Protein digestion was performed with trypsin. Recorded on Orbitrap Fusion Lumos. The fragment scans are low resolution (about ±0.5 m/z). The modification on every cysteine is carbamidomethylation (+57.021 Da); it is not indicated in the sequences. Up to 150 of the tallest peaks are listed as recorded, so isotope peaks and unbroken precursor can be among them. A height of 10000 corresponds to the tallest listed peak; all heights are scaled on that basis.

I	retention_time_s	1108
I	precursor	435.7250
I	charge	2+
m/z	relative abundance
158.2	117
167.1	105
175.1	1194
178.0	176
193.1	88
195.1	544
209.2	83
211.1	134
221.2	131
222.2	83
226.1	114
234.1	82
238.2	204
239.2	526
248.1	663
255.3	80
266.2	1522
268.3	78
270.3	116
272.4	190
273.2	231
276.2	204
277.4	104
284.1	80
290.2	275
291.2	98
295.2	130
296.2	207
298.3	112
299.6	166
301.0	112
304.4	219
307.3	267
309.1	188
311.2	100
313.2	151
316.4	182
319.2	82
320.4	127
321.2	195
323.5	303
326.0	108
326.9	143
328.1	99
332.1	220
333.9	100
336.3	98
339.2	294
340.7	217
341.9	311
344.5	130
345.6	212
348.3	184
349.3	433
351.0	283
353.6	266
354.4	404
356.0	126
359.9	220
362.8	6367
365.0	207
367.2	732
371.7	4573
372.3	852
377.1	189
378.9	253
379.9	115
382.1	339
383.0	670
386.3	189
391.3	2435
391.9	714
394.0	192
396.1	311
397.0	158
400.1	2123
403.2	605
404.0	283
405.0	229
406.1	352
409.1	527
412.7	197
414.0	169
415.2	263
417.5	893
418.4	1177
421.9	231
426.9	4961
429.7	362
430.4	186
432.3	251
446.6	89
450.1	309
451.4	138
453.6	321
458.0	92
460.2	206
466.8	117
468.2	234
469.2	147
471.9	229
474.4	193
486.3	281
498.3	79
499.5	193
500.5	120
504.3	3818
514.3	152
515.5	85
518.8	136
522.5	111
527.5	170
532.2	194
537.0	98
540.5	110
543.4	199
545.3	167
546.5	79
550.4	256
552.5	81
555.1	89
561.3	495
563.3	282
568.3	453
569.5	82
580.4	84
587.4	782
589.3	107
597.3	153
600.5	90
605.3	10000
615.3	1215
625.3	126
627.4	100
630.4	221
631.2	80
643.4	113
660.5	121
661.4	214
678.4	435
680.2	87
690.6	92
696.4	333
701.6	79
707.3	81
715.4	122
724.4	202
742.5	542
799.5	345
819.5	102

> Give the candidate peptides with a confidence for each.
AGHTTIDR - confident, 99%

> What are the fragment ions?
175.1 -> y1, 238.2 -> a3, 248.1 -> b3-H2O, 266.2 -> b3, 273.2 -> y2-NH3, 290.2 -> y2, 362.8 -> y6-H2O++, 367.2 -> b4, 371.7 -> y6++, 391.3 -> y7-H2O++, 400.1 -> y7++, 403.2 -> y3, 426.9 -> precursor-H2O++, 450.1 -> b5-H2O, 468.2 -> b5, 486.3 -> y4-H2O, 504.3 -> y4, 563.3 -> b6-H2O, 587.4 -> y5-H2O, 605.3 -> y5, 678.4 -> b7-H2O, 696.4 -> b7, 724.4 -> y6-H2O, 742.5 -> y6, 799.5 -> y7

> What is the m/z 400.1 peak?
m/z 400.1 is identified as y7++, representing the last 7 residues (GHTTIDR), charge 2+.

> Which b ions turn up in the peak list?
b3, b4, b5 and b7.

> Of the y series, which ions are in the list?
y1, y2, y3, y4, y5, y6 and y7.

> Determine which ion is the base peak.
The peak at m/z 605.3 belongs to y5, i.e. the last 5 residues (TTIDR), charge 1+.